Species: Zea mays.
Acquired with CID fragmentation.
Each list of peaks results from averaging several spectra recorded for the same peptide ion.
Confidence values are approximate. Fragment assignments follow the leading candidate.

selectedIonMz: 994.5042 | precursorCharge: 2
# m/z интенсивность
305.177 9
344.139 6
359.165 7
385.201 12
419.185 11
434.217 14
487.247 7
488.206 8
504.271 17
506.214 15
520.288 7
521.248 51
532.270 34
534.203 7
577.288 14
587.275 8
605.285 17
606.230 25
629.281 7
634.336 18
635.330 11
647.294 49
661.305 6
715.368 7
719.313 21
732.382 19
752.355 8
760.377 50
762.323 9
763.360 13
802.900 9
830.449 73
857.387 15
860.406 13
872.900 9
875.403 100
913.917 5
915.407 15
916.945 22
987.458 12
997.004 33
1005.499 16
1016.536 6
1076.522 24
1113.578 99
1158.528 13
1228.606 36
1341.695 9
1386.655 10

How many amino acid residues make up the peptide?
18 residues in total.

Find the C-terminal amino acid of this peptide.
K, lysine.

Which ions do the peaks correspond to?
305.177: y3 +SAK
434.217: y4 +E
521.248: y5 +S
634.336: y6 +I
830.449: y8 +PV
1016.536: y9 +W
1113.578: y10 +P
1228.606: y11 +D
1341.695: y12 +L
385.201: b4
532.270: b5 +F
647.294: b6 +D
760.377: b7 +L
875.403: b8 +D
1158.528: b10 +PW
629.281: b6-H2O
857.387: b8-H2O
504.271: a5
732.382: a7
344.139: internal DLD
635.330: y6 iso1

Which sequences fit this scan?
{"GVIDFDLDPWPVISESAK": 0.99}

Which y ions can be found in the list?
y3, y4, y5, y6, y8, y9, y10, y11 and y12.

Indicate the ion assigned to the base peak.
m/z 875.403 = b8; the first 8 residues (GVIDFDLD), charge 1+.

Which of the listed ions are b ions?
b4, b5, b6, b7, b8 and b10.